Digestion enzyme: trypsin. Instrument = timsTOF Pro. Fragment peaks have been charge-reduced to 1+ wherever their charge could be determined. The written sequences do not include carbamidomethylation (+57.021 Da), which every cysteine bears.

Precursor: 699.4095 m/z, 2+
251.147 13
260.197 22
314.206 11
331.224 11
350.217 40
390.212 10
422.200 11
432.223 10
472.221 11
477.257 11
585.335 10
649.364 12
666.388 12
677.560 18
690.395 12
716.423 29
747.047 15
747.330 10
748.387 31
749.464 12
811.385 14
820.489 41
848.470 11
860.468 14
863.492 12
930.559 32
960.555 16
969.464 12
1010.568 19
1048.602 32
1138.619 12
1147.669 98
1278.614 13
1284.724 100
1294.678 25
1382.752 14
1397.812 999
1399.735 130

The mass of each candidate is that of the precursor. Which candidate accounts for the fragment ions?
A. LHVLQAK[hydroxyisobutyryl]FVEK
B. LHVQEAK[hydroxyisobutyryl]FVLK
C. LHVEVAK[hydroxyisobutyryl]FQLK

Candidate C: LHVEVAK[hydroxyisobutyryl]FQLK. Matched b and y ions: 5 for A, 7 for B and 12 for C.

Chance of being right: 0.90
Fragment annotation:
| m/z | ion |
|---|---|
| 251.147 | b2 |
| 260.197 | y2 |
| 350.217 | b3 |
| 649.364 | b6 |
| 690.395 | precursor-H2O²⁺ |
| 749.464 | y5 |
| 820.489 | y6 |
| 863.492 | b7 |
| 1010.568 | b8 |
| 1048.602 | y8 |
| 1138.619 | b9 |
| 1147.669 | y9 |
| 1284.724 | y10 |
| 1397.812 | precursor |